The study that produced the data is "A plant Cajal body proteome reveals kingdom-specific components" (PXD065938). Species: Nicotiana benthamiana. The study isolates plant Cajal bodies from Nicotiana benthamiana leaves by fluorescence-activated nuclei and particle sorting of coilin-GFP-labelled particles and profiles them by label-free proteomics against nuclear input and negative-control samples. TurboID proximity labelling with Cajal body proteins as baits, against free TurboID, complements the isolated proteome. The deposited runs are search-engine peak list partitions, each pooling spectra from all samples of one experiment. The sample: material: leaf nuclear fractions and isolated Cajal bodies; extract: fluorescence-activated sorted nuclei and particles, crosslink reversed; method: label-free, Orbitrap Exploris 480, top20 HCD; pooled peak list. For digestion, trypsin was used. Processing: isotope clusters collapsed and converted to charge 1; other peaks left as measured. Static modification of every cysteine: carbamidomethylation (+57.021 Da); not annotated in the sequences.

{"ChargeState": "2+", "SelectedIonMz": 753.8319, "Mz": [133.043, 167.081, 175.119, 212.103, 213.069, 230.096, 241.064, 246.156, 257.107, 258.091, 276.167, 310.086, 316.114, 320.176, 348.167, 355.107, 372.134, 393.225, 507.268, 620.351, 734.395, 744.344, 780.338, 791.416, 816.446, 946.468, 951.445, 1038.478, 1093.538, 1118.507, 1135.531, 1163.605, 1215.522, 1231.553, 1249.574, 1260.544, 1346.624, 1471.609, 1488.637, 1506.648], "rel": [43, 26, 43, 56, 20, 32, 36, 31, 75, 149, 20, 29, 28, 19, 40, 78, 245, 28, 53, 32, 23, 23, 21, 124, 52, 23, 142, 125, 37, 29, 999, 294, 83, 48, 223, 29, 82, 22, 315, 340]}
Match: CPNPSCGNLNFAR
Reliability: high, 99%
Modifications: only the fixed ones
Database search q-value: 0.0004
Measured neutral mass: 1505.649 Da
Peaks accounted for: 133.043 (a1) | 175.119 (y1) | 212.103 (int PN) | 230.096 (a2) | 246.156 (y2) | 258.091 (b2) | 355.107 (b3-NH3) | 372.134 (b3) | 393.225 (y3) | 507.268 (y4) | 620.351 (y5) | 734.395 (y6) | 791.416 (y7) | 951.445 (y8) | 1038.478 (y9) | 1118.507 (y10-NH3) | 1135.531 (y10) | 1231.553 (y11-H2O) | 1249.574 (y11) | 1346.624 (y12) | 1506.648 (precursor)